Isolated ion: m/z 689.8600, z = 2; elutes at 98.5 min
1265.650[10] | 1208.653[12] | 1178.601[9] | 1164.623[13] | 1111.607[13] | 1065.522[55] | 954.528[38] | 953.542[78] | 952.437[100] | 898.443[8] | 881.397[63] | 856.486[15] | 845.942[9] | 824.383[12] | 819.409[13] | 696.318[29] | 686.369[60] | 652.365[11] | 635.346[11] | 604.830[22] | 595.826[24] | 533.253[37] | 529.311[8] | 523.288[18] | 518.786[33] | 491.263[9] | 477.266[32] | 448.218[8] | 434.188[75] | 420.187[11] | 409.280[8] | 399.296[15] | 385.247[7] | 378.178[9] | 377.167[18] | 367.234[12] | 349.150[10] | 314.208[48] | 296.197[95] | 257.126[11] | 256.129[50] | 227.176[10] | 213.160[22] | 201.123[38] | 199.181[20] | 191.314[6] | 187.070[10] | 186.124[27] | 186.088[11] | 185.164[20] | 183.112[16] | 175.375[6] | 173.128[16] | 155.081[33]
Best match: LSLIAGQYVGKDD
How sure: highly likely, 90%
Modifications: none
Share of listed intensity explained: 55%
Backbone bonds with an ion: 10 of 12
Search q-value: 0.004
Measured neutral mass: 1377.705 Da
Fragment matches:
377.167	y3 +KDD
434.188	y4 +G
533.253	y5 +V
696.318	y6 +Y
824.383	y7 +Q
881.397	y8 +G
952.437	y9 +A
1065.522	y10 +I
1178.601	y11 +L
1265.650	y12 +S
201.123	b2 +LS
314.208	b3 +L
183.112	b2-H2O
296.197	b3-H2O
409.280	b4-H2O
173.128	a2
186.088	int. GQ
186.124	int. GK
199.181	int. LI-CO
227.176	int. LI
257.126	int. AGQ
349.150	int. GQY
385.247	int. SLIA
420.187	int. AGQY
448.218	int. GQYV

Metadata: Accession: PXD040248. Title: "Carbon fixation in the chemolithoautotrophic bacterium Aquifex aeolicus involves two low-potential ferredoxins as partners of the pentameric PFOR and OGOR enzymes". The sample is from Aquifex aeolicus. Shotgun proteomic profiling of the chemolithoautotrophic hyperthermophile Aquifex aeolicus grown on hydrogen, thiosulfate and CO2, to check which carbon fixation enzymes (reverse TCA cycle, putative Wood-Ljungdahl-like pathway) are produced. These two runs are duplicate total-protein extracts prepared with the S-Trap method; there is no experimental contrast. Recorded for this sample: strain: VF5; material: cells; medium: SME mineral medium with H2/CO2 and thiosulfate; time: late exponential phase; extract: soluble fraction. enzyme=trypsin. Instrument: Q Exactive (fragmentation by HCD).